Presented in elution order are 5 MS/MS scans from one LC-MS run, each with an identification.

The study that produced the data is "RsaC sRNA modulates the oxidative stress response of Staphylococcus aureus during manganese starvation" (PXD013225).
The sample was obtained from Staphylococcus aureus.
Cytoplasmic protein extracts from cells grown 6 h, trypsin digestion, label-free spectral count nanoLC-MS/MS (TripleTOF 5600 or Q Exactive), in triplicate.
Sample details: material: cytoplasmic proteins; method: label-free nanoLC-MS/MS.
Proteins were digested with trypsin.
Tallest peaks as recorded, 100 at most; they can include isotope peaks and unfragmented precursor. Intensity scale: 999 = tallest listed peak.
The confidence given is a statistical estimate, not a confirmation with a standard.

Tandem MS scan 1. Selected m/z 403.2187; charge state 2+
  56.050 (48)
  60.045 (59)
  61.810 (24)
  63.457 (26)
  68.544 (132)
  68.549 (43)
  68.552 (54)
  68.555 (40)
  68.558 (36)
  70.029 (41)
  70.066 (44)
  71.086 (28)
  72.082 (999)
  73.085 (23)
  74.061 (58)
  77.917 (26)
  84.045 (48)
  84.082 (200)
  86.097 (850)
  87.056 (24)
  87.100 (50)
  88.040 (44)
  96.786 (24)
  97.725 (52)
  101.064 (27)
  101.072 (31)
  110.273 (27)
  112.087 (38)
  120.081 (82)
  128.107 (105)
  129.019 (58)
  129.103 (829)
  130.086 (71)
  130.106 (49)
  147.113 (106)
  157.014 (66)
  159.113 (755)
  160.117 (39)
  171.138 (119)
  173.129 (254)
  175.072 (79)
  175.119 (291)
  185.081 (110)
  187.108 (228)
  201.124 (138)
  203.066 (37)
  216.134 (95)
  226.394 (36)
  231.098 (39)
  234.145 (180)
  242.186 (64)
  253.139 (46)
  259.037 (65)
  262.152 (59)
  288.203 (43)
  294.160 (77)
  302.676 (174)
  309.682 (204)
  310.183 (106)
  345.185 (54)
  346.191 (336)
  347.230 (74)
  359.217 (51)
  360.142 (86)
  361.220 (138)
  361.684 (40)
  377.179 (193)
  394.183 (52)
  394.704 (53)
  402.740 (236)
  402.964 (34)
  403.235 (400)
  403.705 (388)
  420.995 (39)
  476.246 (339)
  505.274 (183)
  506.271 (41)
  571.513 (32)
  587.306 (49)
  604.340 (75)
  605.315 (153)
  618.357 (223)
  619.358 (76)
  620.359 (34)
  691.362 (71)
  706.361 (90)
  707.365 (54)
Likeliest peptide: VTEEISK - 0.98
Fragment matches: 60.05 (immonium S) | 72.08 (immonium V) | 73.09 (immonium V isotope) | 74.06 (immonium T) | 84.05 (immonium E-H2O) | 84.08 (immonium K-NH3) | 86.10 (immonium L/I) | 87.10 (immonium L/I isotope) | 129.10 (y1-H2O) | 130.09 (y1-NH3) | 130.11 (y1-H2O isotope) | 147.11 (y1) | 173.13 (a2) | 201.12 (b2) | 216.13 (y2-H2O) | 234.15 (y2) | 294.16 (y5-H2O++) | 347.23 (y3) | 360.14 (internal-TEE) | 394.70 (p-NH3++) | 587.31 (y5-H2O) | 605.32 (y5) | 706.36 (y6) | 707.37 (y6 isotope)

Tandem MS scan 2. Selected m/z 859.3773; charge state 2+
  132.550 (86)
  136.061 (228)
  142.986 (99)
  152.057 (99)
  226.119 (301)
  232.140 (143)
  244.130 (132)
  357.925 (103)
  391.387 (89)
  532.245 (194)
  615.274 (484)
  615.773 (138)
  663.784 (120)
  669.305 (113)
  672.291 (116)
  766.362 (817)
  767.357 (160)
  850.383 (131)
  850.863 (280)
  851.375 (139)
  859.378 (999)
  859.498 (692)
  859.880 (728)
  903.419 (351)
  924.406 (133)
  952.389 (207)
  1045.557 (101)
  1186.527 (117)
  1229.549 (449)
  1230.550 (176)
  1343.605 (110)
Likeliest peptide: GSVMNPNDHPHGGGEGR - 0.99
Fragment matches: 226.12 (b3-H2O) | 232.14 (y2) | 244.13 (b3) | 532.25 (y6) | 615.27 (y12++) | 615.77 (y12++ isotope) | 663.78 (y13-NH3++) | 669.31 (y7) | 672.29 (y13++) | 766.36 (y8) | 850.38 (p-H2O++) | 850.86 (p-NH3++) | 859.38 (p++) | 859.88 (p++ isotope) | 903.42 (y9) | 924.41 (a9) | 952.39 (b9) | 1186.53 (b11) | 1229.55 (y12) | 1230.55 (y12 isotope) | 1343.61 (y13)

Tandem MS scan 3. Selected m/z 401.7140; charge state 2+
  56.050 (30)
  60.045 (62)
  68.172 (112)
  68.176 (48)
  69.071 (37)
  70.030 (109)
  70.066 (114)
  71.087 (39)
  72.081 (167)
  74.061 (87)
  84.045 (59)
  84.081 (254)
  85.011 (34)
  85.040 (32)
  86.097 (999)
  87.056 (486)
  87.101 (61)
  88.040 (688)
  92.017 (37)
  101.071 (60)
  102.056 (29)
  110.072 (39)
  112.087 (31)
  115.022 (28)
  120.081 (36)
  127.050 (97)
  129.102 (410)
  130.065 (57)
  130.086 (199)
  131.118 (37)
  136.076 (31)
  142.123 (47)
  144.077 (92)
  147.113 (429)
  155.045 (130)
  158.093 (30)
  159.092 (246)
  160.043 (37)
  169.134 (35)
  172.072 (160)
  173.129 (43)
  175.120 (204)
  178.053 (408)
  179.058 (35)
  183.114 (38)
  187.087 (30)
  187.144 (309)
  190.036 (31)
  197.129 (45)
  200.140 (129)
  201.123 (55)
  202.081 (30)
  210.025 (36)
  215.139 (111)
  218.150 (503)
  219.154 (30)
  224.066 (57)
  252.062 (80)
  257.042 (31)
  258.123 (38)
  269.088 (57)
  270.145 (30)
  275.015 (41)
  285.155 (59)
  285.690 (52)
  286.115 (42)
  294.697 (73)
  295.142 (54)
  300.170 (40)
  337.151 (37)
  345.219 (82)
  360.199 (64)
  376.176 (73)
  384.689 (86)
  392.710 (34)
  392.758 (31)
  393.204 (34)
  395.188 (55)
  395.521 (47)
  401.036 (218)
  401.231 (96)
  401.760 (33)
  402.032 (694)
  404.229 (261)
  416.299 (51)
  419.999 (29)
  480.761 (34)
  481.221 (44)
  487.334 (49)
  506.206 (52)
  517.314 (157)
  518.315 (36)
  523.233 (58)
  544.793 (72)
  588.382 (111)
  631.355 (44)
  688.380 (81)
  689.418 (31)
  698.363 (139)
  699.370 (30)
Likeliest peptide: NGNLWAK - 0.99
Fragment matches: 84.08 (immonium K-NH3) | 86.10 (immonium L/I) | 87.06 (a1) | 87.10 (immonium L/I isotope) | 129.10 (y1-H2O) | 130.09 (y1-NH3) | 144.08 (a2) | 147.11 (y1) | 155.05 (b2-NH3) | 159.09 (immonium W) | 172.07 (b2) | 200.14 (y2-H2O) | 201.12 (y2-NH3) | 218.15 (y2) | 219.15 (y2 isotope) | 258.12 (a3) | 269.09 (b3-NH3) | 285.16 (internal-GNL) | 286.12 (b3) | 392.71 (p-H2O++) | 393.20 (p-NH3++) | 404.23 (y3) | 517.31 (y4) | 518.32 (y4 isotope) | 631.36 (y5) | 688.38 (y6)

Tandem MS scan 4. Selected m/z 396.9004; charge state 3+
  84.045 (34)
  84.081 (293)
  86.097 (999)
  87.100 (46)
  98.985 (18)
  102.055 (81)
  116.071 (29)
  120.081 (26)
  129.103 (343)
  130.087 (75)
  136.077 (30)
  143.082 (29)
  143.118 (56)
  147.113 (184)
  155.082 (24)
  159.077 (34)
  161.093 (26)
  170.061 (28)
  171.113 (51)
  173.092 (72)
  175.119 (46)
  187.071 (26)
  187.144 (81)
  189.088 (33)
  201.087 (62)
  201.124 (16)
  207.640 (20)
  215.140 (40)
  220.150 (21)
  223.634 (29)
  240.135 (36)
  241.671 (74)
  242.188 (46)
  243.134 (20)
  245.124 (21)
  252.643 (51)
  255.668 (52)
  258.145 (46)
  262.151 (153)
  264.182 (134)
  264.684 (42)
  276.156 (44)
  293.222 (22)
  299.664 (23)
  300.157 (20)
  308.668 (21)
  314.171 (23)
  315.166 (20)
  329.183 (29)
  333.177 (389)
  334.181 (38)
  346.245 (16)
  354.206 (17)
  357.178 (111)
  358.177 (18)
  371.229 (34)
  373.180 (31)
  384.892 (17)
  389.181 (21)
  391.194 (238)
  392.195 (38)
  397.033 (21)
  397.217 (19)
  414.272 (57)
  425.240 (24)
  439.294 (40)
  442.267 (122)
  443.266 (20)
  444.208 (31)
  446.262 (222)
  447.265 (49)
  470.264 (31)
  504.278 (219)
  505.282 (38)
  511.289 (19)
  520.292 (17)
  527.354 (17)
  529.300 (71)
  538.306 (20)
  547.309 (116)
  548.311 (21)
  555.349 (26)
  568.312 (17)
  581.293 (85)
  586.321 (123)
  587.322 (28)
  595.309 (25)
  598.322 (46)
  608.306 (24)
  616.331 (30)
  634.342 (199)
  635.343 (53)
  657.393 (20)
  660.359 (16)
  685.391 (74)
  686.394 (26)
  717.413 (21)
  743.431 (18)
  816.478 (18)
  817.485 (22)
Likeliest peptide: IKEAISTIGEK - 0.99
Fragment matches: 84.05 (immonium E-H2O) | 84.08 (immonium K-NH3) | 86.10 (immonium L/I) | 87.10 (immonium L/I isotope) | 102.06 (immonium E) | 129.10 (y1-H2O) | 130.09 (y1-NH3) | 143.12 (internal-IG-CO) | 147.11 (y1) | 159.08 (internal-GE-CO) | 161.09 (internal-ST-CO) | 171.11 (internal-IG) | 173.09 (internal-EA-CO) | 187.07 (internal-GE) | 187.14 (internal-TI-CO) | 189.09 (internal-ST) | 201.09 (internal-EA) | 201.12 (internal-IS) | 215.14 (internal-TI) | 223.63 (y4++) | 242.19 (b2) | 258.15 (y2-H2O) | 276.16 (y2) | 300.16 (internal-IGE) | 308.67 (y6-H2O++) | 314.17 (internal-EAI) | 315.17 (y3-H2O) | 329.18 (internal-KEA) | 333.18 (y3) | 334.18 (y3 isotope) | 354.21 (b3-NH3) | 371.23 (b3) | 414.27 (a4) | 425.24 (b4-NH3) | 442.27 (b4) | 443.27 (b4 isotope) | 446.26 (y4) | 447.27 (y4 isotope) | 527.35 (a5) | 529.30 (y5-H2O) | 538.31 (y10++) | 547.31 (y5) | 548.31 (y5 isotope) | 555.35 (b5) | 616.33 (y6-H2O) | 634.34 (y6) | 635.34 (y6 isotope) | 743.43 (b7)

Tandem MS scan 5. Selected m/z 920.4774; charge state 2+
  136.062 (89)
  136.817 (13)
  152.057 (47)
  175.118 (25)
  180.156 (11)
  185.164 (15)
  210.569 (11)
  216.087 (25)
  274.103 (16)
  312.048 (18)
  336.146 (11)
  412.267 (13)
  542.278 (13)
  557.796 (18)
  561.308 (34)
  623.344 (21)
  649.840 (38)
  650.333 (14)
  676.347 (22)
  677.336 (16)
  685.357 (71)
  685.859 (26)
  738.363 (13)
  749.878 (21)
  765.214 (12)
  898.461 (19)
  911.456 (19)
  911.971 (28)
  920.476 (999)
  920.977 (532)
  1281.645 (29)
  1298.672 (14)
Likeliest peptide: LVEEAPSPILDDETRR - 0.90
Fragment matches: 175.12 (y1) | 185.16 (a2) | 542.28 (b5) | 557.80 (y9++) | 561.31 (y4) | 623.34 (internal-PSPILD) | 649.84 (y11++) | 676.35 (y5) | 685.36 (y12++) | 685.86 (y12++ isotope) | 749.88 (y13++) | 911.46 (p-H2O++) | 911.97 (p-NH3++) | 920.48 (p++) | 920.98 (p++ isotope) | 1281.65 (y11-NH3) | 1298.67 (y11)